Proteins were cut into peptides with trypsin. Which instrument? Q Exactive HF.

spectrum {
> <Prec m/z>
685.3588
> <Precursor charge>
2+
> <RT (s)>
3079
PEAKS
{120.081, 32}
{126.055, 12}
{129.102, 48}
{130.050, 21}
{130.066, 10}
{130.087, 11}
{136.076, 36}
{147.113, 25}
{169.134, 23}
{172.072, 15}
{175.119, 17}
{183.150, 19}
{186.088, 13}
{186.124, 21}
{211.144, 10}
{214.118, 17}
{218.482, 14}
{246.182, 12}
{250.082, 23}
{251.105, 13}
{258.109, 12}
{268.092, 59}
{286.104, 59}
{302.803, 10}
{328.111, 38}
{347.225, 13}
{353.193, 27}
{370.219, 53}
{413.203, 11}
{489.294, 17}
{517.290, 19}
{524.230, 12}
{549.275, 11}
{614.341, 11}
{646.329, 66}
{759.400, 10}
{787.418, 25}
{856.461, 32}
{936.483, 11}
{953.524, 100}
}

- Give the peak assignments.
  130.050 -> b1, 136.076 -> imm Y, 175.119 -> y1, 286.104 -> b3-H2O, 549.275 -> y4, 646.329 -> y5, 759.400 -> y6, 856.461 -> y7, 936.483 -> y8-NH3, 953.524 -> y8

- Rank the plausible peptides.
  (+42.01)-SSSIPPLPPNYR (99%)

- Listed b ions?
  b1.

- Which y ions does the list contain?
  y1, y4, y5, y6, y7 and y8.

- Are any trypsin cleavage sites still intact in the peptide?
  None were missed.

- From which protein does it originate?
  N-acetyltransferase domain-containing protein (IFM53868_03862, A0ABQ1AKI2, Aspergillus udagawae), residues 2 to 13; the same sequence is also encoded elsewhere (other genes: 1).